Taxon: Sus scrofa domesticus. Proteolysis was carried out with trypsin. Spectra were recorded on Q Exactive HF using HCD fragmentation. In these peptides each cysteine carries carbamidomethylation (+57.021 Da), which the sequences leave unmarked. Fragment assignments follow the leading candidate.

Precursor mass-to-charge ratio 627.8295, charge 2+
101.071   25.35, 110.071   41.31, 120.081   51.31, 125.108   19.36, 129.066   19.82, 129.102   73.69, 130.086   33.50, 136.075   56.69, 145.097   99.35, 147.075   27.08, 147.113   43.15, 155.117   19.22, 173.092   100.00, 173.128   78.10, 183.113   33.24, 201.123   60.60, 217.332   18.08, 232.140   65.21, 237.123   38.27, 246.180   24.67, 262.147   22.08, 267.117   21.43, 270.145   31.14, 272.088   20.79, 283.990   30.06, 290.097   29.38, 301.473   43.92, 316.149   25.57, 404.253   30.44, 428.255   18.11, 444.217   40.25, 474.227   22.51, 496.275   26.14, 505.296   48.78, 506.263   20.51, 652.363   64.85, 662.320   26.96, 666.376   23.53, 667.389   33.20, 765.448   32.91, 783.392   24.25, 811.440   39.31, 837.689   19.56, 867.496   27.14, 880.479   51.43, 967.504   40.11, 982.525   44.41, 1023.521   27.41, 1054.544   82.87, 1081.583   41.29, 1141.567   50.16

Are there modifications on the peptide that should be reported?
No, none.

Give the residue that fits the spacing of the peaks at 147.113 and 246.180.
Gap: 99.067 | Match: valine (V) | Residue mass: 99.068

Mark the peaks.
y10 (1054.544) | a2 (173.128) | y1-H2O (129.102) | y6 (652.363) | b2 (201.123) | y8 (880.479) | F immonium (120.081) | y11 (1141.567) | y5 (505.296) | y1 (147.113) | y9 (967.504) | y1-NH3 (130.086) | b2-H2O (183.113) | y7 (765.448) | b3-H2O (270.145) | y4 (404.253) | SSD internal (290.097) | SDL internal (316.149) | y2 (246.180) | SSD-H2O internal (272.088)

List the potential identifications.
- LSSSDLFTSAVK (confidence 99%)